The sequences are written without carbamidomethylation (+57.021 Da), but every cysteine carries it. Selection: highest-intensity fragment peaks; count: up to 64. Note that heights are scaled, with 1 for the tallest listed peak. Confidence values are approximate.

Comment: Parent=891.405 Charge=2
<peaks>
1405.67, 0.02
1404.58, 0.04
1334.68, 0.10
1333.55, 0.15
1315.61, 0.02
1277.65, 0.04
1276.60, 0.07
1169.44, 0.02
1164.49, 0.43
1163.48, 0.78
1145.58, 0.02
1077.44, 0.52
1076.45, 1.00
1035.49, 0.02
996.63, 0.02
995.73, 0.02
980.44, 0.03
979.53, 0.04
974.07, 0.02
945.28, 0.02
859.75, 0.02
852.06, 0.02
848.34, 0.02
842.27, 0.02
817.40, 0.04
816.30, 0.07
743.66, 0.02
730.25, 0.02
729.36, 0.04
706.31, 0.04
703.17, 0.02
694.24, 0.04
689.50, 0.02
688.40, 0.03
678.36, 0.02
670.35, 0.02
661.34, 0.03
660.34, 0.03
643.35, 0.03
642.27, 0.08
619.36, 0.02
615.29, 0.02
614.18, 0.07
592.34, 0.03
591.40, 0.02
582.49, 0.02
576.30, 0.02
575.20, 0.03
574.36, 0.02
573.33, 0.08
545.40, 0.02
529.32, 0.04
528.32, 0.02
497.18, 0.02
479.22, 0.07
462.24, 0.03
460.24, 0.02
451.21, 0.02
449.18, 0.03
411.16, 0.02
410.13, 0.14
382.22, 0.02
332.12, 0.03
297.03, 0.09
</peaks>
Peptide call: (fo)-YSVAGLSPYSDYEFR
Certainty: 60%
Other candidates: YS(fo)VAGLSPYSDYEFR, 25%
The site of the modification is ambiguous.
Measured neutral mass: 1780.795 Da
Interpreted peaks (first sequence): 449.18 is b4, 451.21 is y3, 591.40 is a6, 614.18 is y4, 615.29 is y4 13C, 678.36 is a7, 688.40 is b7-H2O, 706.31 is b7, 729.36 is y5, 730.25 is y5 13C, 816.30 is y6, 817.40 is y6 13C, 979.53 is y7, 980.44 is y7 13C, 1035.49 is b10-H2O, 1076.45 is y8, 1077.44 is y8 13C, 1163.48 is y9, 1164.49 is y9 13C, 1276.60 is y10, 1277.65 is y10 13C, 1315.61 is y11-H2O, 1333.55 is y11, 1334.68 is y11 13C, 1404.58 is y12, 1405.67 is y12 13C

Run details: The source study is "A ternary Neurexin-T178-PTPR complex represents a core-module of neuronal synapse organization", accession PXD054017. Species listed for the study: Mus musculus and Rattus norvegicus. Experimental condition: material: brain membrane fraction; treatment: affinity purification with anti-NRX1-3; method: Orbitrap Elite, CID top10. Peptides were produced with trypsin as the protease. Fragment ions were generated by CID. Fragment tolerance: 0.5 m/z.